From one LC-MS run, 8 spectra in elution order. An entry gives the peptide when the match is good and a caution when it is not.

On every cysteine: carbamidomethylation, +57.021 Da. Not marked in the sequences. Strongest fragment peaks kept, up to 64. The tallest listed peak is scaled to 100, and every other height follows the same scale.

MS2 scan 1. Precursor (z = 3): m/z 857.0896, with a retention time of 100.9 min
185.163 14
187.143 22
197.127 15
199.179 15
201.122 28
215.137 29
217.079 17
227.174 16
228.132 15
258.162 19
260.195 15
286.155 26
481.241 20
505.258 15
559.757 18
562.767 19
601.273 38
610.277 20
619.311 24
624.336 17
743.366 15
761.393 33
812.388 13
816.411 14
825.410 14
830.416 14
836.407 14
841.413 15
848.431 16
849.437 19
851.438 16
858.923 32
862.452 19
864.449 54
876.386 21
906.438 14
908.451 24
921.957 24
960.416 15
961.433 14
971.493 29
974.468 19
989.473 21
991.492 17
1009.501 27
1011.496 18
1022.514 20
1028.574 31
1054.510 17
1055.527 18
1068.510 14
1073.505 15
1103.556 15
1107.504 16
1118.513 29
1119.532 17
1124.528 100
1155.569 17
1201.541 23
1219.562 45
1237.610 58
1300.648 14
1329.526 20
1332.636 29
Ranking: {"M[Oxidation]SQ[Deamidated]LERNIETIIN[Deamidated]TFHQYSVK": "55%", "M[Oxidation]SQLERN[Deamidated]IETIIN[Deamidated]TFHQYSVK": "40%"}
Too few site-determining ions to place the modification firmly.
Fragment assignments under the best match:
185.163 14 unassigned
187.143 22 int. TI-CO
197.127 15 int. TI-H2O
199.179 15 int. II-CO
201.122 28 unassigned
215.137 29 int. TI
217.079 17 int. SQ[Deamidated]
227.174 16 int. II
228.132 15 int. NI
258.162 19 unassigned
260.195 15 unassigned
286.155 26 unassigned
481.241 20 unassigned
505.258 15 y8++
559.757 18 b9++
562.767 19 y9++
601.273 38 b10-H2O++
610.277 20 b10++
619.311 24 y10++
624.336 17 y5
743.366 15 y6-H2O
761.393 33 y6
812.388 13 b7-CH4SO
816.411 14 unassigned
825.410 14 unassigned
830.416 14 unassigned
836.407 14 unassigned
841.413 15 unassigned
848.431 16 unassigned
849.437 19 unassigned
851.438 16 unassigned
858.923 32 unassigned
862.452 19 unassigned
864.449 54 unassigned
876.386 21 b7
906.438 14 unassigned
908.451 24 y7
921.957 24 unassigned
960.416 15 unassigned
961.433 14 unassigned
971.493 29 unassigned
974.468 19 unassigned
989.473 21 b8
991.492 17 y8-H2O
1009.501 27 y8
1011.496 18 unassigned
1022.514 20 unassigned
1028.574 31 unassigned
1054.510 17 b9-CH4SO
1055.527 18 unassigned
1068.510 14 unassigned
1073.505 15 unassigned
1103.556 15 y18++
1107.504 16 y9-NH3
1118.513 29 b9
1119.532 17 unassigned
1124.528 100 y9
1155.569 17 unassigned
1201.541 23 b10-H2O
1219.562 45 b10
1237.610 58 y10
1300.648 14 unassigned
1329.526 20 unassigned
1332.636 29 b11

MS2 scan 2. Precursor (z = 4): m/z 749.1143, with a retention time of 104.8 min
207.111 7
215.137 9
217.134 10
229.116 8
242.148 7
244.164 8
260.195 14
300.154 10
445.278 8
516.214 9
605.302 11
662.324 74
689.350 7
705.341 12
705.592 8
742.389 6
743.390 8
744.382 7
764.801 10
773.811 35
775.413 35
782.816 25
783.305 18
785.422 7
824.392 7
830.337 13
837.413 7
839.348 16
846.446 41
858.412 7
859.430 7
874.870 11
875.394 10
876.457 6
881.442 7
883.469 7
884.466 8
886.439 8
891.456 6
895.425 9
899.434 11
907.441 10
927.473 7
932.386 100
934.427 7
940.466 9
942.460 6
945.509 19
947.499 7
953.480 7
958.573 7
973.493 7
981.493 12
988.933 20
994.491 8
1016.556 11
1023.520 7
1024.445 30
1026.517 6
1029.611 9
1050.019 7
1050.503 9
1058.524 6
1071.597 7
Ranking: {"TMMSHRSGETEDTTIADLAVALGCGQIK as its M+1 isotope": "90%"}
Intensity explained: 57%; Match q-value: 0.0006
Fragment assignments:
207.111 7 unassigned
215.137 9 int. TI
217.134 10 unassigned
229.116 8 int. DL
242.148 7 int. QI
244.164 8 unassigned
260.195 14 y2
300.154 10 int. IAD
445.278 8 y4
516.214 9 unassigned
605.302 11 y5
662.324 74 y6
689.350 7 unassigned
705.341 12 unassigned
705.592 8 unassigned
742.389 6 unassigned
743.390 8 unassigned
744.382 7 unassigned
764.801 10 unassigned
773.811 35 b14-H2O++
775.413 35 y7
782.816 25 b14++
783.305 18 unassigned
785.422 7 unassigned
824.392 7 unassigned
830.337 13 unassigned
837.413 7 unassigned
839.348 16 b15++
846.446 41 y8
858.412 7 unassigned
859.430 7 unassigned
874.870 11 b16++
875.394 10 unassigned
876.457 6 unassigned
881.442 7 unassigned
883.469 7 unassigned
884.466 8 unassigned
886.439 8 unassigned
891.456 6 unassigned
895.425 9 unassigned
899.434 11 unassigned
907.441 10 unassigned
927.473 7 unassigned
932.386 100 b17++
934.427 7 unassigned
940.466 9 unassigned
942.460 6 unassigned
945.509 19 y9
947.499 7 unassigned
953.480 7 unassigned
958.573 7 unassigned
973.493 7 unassigned
981.493 12 unassigned
988.933 20 b18++
994.491 8 unassigned
1016.556 11 y10
1023.520 7 unassigned
1024.445 30 b19++
1026.517 6 unassigned
1029.611 9 unassigned
1050.019 7 unassigned
1050.503 9 unassigned
1058.524 6 unassigned
1071.597 7 unassigned

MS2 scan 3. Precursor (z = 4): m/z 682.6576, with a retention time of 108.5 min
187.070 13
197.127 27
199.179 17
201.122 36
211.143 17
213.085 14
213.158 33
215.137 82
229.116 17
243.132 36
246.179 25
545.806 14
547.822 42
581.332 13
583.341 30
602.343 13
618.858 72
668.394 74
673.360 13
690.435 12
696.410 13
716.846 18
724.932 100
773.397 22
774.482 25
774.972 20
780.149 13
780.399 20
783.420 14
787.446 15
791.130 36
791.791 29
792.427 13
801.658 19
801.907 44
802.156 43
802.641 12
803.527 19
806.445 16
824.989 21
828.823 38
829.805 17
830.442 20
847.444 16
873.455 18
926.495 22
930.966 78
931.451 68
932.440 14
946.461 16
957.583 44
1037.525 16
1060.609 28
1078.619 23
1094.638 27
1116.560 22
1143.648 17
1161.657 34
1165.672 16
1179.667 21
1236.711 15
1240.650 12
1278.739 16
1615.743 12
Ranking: {"EILPRVLAGETVLVAAHGNSLRALVK as its M+1 isotope": "90%"}
Intensity explained: 53%; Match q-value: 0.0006
Fragment assignments:
187.070 13 int. GE
197.127 27 unassigned
199.179 17 unassigned
201.122 36 int. TV
211.143 17 int. LP
213.085 14 unassigned
213.158 33 int. VL
215.137 82 a2
229.116 17 unassigned
243.132 36 b2
246.179 25 y2
545.806 14 unassigned
547.822 42 y10++
581.332 13 b11-H2O++
583.341 30 y11++
602.343 13 unassigned
618.858 72 y12++
668.394 74 y13++
673.360 13 unassigned
690.435 12 unassigned
696.410 13 b13++
716.846 18 unassigned
724.932 100 y14++
773.397 22 unassigned
774.482 25 unassigned
774.972 20 unassigned
780.149 13 unassigned
780.399 20 unassigned
783.420 14 unassigned
787.446 15 unassigned
791.130 36 y23+++
791.791 29 unassigned
792.427 13 unassigned
801.658 19 unassigned
801.907 44 unassigned
802.156 43 unassigned
802.641 12 unassigned
803.527 19 unassigned
806.445 16 unassigned
824.989 21 y16++
828.823 38 y24+++
829.805 17 unassigned
830.442 20 unassigned
847.444 16 unassigned
873.455 18 unassigned
926.495 22 unassigned
930.966 78 unassigned
931.451 68 unassigned
932.440 14 unassigned
946.461 16 unassigned
957.583 44 y9
1037.525 16 unassigned
1060.609 28 b10-H2O
1078.619 23 b10
1094.638 27 y10
1116.560 22 unassigned
1143.648 17 unassigned
1161.657 34 b11-H2O
1165.672 16 y11
1179.667 21 b11
1236.711 15 y12
1240.650 12 unassigned
1278.739 16 b12
1615.743 12 unassigned

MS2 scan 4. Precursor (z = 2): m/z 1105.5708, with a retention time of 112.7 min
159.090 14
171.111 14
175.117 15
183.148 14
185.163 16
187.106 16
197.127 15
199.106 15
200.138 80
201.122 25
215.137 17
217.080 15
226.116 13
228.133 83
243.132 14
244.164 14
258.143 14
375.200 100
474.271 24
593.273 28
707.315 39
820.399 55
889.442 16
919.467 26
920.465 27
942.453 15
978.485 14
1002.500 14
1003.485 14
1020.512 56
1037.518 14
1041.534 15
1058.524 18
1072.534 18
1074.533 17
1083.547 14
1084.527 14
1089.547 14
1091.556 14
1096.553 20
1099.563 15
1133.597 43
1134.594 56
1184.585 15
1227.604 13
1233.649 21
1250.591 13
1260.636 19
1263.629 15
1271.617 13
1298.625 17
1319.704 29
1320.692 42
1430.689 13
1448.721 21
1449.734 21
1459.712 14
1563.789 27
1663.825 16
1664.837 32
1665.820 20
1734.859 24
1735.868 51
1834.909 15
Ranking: {"NIFVATN[Deamidated]ESVITVINSETEK as its M+1 isotope": "65%", "NIFVATNESVITVINSETEK as its M+2 isotope": "25%"}
The 1 Da shift has two readings: isotope or deamidation.
Fragment assignments under the best match:
159.090 14 unassigned
171.111 14 int. VA
175.117 15 unassigned
183.148 14 unassigned
185.163 16 unassigned
187.106 16 int. SV
197.127 15 int. IT-H2O
199.106 15 unassigned
200.138 80 a2
201.122 25 int. TV
215.137 17 int. IT
217.080 15 int. TN[Deamidated]
226.116 13 unassigned
228.133 83 b2
243.132 14 unassigned
244.164 14 unassigned
258.143 14 y2-H2O
375.200 100 b3
474.271 24 b4
593.273 28 y5
707.315 39 y6
820.399 55 y7
889.442 16 unassigned
919.467 26 y8
920.465 27 y8 isotope
942.453 15 unassigned
978.485 14 unassigned
1002.500 14 y9-H2O
1003.485 14 y9-NH3
1020.512 56 y9
1037.518 14 unassigned
1041.534 15 unassigned
1058.524 18 unassigned
1072.534 18 unassigned
1074.533 17 unassigned
1083.547 14 unassigned
1084.527 14 unassigned
1089.547 14 unassigned
1091.556 14 unassigned
1096.553 20 prec-NH3++
1099.563 15 unassigned
1133.597 43 y10
1134.594 56 y10 isotope
1184.585 15 unassigned
1227.604 13 unassigned
1233.649 21 unassigned
1250.591 13 unassigned
1260.636 19 unassigned
1263.629 15 unassigned
1271.617 13 unassigned
1298.625 17 unassigned
1319.704 29 y12
1320.692 42 unassigned
1430.689 13 unassigned
1448.721 21 y13
1449.734 21 y13 isotope
1459.712 14 unassigned
1563.789 27 unassigned
1663.825 16 unassigned
1664.837 32 unassigned
1665.820 20 unassigned
1734.859 24 unassigned
1735.868 51 y16
1834.909 15 y17

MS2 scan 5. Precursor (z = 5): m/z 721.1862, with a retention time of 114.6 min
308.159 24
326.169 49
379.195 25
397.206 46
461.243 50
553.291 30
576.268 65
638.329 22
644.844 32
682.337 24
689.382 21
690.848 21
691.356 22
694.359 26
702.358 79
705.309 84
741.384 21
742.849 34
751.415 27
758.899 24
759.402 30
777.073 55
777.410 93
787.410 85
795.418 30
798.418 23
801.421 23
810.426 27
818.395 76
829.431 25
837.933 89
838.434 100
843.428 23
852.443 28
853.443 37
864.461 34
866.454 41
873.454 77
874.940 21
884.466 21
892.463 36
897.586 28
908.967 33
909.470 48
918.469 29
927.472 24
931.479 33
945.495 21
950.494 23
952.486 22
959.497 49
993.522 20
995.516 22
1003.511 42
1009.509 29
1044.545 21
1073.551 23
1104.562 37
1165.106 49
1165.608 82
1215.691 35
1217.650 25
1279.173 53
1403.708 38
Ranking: {"ALIENVHAREILDSRGNPTLEVEILLEDGASAR as its M+1 isotope": "90%"}
Intensity explained: 31%; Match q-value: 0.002
Fragment assignments:
308.159 24 unassigned
326.169 49 unassigned
379.195 25 unassigned
397.206 46 unassigned
461.243 50 y5
553.291 30 unassigned
576.268 65 y6
638.329 22 unassigned
644.844 32 unassigned
682.337 24 unassigned
689.382 21 unassigned
690.848 21 unassigned
691.356 22 unassigned
694.359 26 unassigned
702.358 79 unassigned
705.309 84 y7
741.384 21 unassigned
742.849 34 unassigned
751.415 27 unassigned
758.899 24 unassigned
759.402 30 b7-H2O
777.073 55 b21+++
777.410 93 b7
787.410 85 unassigned
795.418 30 unassigned
798.418 23 unassigned
801.421 23 unassigned
810.426 27 unassigned
818.395 76 y8
829.431 25 unassigned
837.933 89 unassigned
838.434 100 unassigned
843.428 23 unassigned
852.443 28 unassigned
853.443 37 unassigned
864.461 34 unassigned
866.454 41 y24+++
873.454 77 unassigned
874.940 21 unassigned
884.466 21 unassigned
892.463 36 unassigned
897.586 28 unassigned
908.967 33 unassigned
909.470 48 unassigned
918.469 29 y25+++
927.472 24 unassigned
931.479 33 y9
945.495 21 unassigned
950.494 23 unassigned
952.486 22 unassigned
959.497 49 unassigned
993.522 20 b18++
995.516 22 unassigned
1003.511 42 unassigned
1009.509 29 unassigned
1044.545 21 unassigned
1073.551 23 unassigned
1104.562 37 unassigned
1165.106 49 b21++
1165.608 82 b21++ isotope
1215.691 35 unassigned
1217.650 25 unassigned
1279.173 53 b23++
1403.708 38 unassigned

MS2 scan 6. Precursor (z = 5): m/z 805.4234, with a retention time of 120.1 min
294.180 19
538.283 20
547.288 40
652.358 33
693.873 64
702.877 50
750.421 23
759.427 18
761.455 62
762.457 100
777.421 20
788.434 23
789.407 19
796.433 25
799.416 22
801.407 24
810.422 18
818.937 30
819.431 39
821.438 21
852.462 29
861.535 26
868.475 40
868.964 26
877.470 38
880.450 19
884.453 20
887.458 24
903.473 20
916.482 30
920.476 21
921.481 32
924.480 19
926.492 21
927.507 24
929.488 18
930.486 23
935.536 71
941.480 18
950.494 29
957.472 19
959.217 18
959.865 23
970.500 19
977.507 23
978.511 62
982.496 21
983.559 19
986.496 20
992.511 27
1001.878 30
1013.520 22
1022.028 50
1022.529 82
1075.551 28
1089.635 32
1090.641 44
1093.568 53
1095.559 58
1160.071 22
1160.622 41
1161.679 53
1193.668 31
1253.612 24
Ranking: {"IGRTHLQDATPLTLGQEFSGYVSQLDHGLGRLNDALK as its M+2 isotope": "90%"}
Intensity explained: 44%; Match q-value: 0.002
Fragment assignments:
294.180 19 unassigned
538.283 20 b10-H2O++
547.288 40 b10++
652.358 33 b12++
693.873 64 b13-H2O++
702.877 50 b13++
750.421 23 b14-H2O++
759.427 18 b14++
761.455 62 unassigned
762.457 100 unassigned
777.421 20 unassigned
788.434 23 unassigned
789.407 19 unassigned
796.433 25 unassigned
799.416 22 unassigned
801.407 24 prec-H2O^5
810.422 18 y15-NH3++
818.937 30 y15++
819.431 39 unassigned
821.438 21 unassigned
852.462 29 unassigned
861.535 26 unassigned
868.475 40 y16++
868.964 26 unassigned
877.470 38 unassigned
880.450 19 unassigned
884.453 20 unassigned
887.458 24 unassigned
903.473 20 b8-H2O
916.482 30 b17++
920.476 21 unassigned
921.481 32 b8
924.480 19 unassigned
926.492 21 unassigned
927.507 24 unassigned
929.488 18 unassigned
930.486 23 unassigned
935.536 71 unassigned
941.480 18 y17-NH3++
950.494 29 unassigned
957.472 19 unassigned
959.217 18 unassigned
959.865 23 unassigned
970.500 19 unassigned
977.507 23 unassigned
978.511 62 y18++
982.496 21 unassigned
983.559 19 unassigned
986.496 20 unassigned
992.511 27 b9
1001.878 30 unassigned
1013.520 22 y19-NH3++
1022.028 50 y19++
1022.529 82 y19++ isotope
1075.551 28 b10-H2O
1089.635 32 unassigned
1090.641 44 unassigned
1093.568 53 b10
1095.559 58 y20++
1160.071 22 y21++
1160.622 41 unassigned
1161.679 53 unassigned
1193.668 31 y11
1253.612 24 unassigned

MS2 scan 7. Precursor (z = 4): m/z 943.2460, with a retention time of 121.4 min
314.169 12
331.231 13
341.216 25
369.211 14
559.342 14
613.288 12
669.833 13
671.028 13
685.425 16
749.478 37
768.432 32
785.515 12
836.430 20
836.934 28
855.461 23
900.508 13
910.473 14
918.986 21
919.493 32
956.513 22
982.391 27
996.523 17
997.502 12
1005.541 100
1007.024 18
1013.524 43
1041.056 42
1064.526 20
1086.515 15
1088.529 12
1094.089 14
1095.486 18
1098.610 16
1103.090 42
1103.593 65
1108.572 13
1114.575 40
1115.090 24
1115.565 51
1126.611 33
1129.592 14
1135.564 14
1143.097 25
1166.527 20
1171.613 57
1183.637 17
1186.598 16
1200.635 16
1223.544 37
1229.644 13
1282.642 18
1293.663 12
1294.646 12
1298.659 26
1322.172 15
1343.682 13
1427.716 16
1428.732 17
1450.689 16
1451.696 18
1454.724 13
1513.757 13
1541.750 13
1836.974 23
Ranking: {"VLNDRGLSTGLGDEGGFAPNLDSNREALDLIVEAIK as its M+1 isotope": "90%"}
Intensity explained: 41%; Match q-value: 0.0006
Fragment assignments:
314.169 12 int. EAL
331.231 13 y3
341.216 25 unassigned
369.211 14 unassigned
559.342 14 y5
613.288 12 unassigned
669.833 13 unassigned
671.028 13 unassigned
685.425 16 unassigned
749.478 37 unassigned
768.432 32 b7
785.515 12 y7
836.430 20 unassigned
836.934 28 unassigned
855.461 23 b8
900.508 13 unassigned
910.473 14 unassigned
918.986 21 unassigned
919.493 32 unassigned
956.513 22 b9
982.391 27 unassigned
996.523 17 b10-NH3
997.502 12 unassigned
1005.541 100 y18++
1007.024 18 unassigned
1013.524 43 b10
1041.056 42 y19++
1064.526 20 unassigned
1086.515 15 unassigned
1088.529 12 unassigned
1094.089 14 unassigned
1095.486 18 unassigned
1098.610 16 unassigned
1103.090 42 unassigned
1103.593 65 unassigned
1108.572 13 unassigned
1114.575 40 y20++
1115.090 24 unassigned
1115.565 51 unassigned
1126.611 33 b11
1129.592 14 unassigned
1135.564 14 unassigned
1143.097 25 y21++
1166.527 20 unassigned
1171.613 57 y22++
1183.637 17 b12
1186.598 16 unassigned
1200.635 16 unassigned
1223.544 37 unassigned
1229.644 13 unassigned
1282.642 18 unassigned
1293.663 12 y24++
1294.646 12 unassigned
1298.659 26 b13
1322.172 15 y25++
1343.682 13 unassigned
1427.716 16 b14
1428.732 17 unassigned
1450.689 16 unassigned
1451.696 18 unassigned
1454.724 13 unassigned
1513.757 13 a16
1541.750 13 b16
1836.974 23 unassigned

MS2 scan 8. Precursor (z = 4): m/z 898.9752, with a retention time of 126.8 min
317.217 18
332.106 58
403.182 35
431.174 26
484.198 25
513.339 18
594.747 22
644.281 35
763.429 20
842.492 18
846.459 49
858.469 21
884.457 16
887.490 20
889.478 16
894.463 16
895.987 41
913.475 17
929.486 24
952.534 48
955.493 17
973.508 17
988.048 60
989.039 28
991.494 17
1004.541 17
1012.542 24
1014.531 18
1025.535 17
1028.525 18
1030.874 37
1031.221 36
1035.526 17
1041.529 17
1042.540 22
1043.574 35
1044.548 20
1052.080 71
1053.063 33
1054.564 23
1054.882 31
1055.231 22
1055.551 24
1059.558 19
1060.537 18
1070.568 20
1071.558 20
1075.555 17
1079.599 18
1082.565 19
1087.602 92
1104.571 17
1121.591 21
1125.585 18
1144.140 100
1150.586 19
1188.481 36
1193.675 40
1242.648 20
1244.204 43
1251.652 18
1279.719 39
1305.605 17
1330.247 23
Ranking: {"TN[Deamidated]DVAGDGTTTATVLAQALVHEGLRAVASGSNPVGLK as its M+1 isotope": "90%"}
Intensity explained: 57%
Fragment assignments:
317.217 18 y3
332.106 58 b3
403.182 35 a4
431.174 26 b4
484.198 25 b5-H2O
513.339 18 y5
594.747 22 unassigned
644.281 35 unassigned
763.429 20 unassigned
842.492 18 unassigned
846.459 49 y17++
858.469 21 y9
884.457 16 unassigned
887.490 20 y18-NH3++
889.478 16 unassigned
894.463 16 prec-NH3++++
895.987 41 y18++
913.475 17 unassigned
929.486 24 y10
952.534 48 y19++
955.493 17 unassigned
973.508 17 unassigned
988.048 60 y20++
989.039 28 unassigned
991.494 17 unassigned
1004.541 17 unassigned
1012.542 24 unassigned
1014.531 18 unassigned
1025.535 17 unassigned
1028.525 18 unassigned
1030.874 37 y32+++
1031.221 36 unassigned
1035.526 17 unassigned
1041.529 17 unassigned
1042.540 22 unassigned
1043.574 35 y21-NH3++
1044.548 20 unassigned
1052.080 71 y21++
1053.063 33 unassigned
1054.564 23 y33+++
1054.882 31 unassigned
1055.231 22 unassigned
1055.551 24 unassigned
1059.558 19 unassigned
1060.537 18 unassigned
1070.568 20 unassigned
1071.558 20 unassigned
1075.555 17 unassigned
1079.599 18 unassigned
1082.565 19 y12-NH3
1087.602 92 y22++
1104.571 17 unassigned
1121.591 21 unassigned
1125.585 18 unassigned
1144.140 100 y23++
1150.586 19 unassigned
1188.481 36 b13-H2O
1193.675 40 y24++
1242.648 20 unassigned
1244.204 43 y25++
1251.652 18 unassigned
1279.719 39 y26++
1305.605 17 unassigned
1330.247 23 y27++

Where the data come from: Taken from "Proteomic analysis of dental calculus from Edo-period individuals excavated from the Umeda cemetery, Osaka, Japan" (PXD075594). The sample: organism: Homo sapiens; material: dental calculus (archaeological). The digest was prepared with trypsin. The mass spectrometer used was Q Exactive Plus, with HCD as the fragmentation method.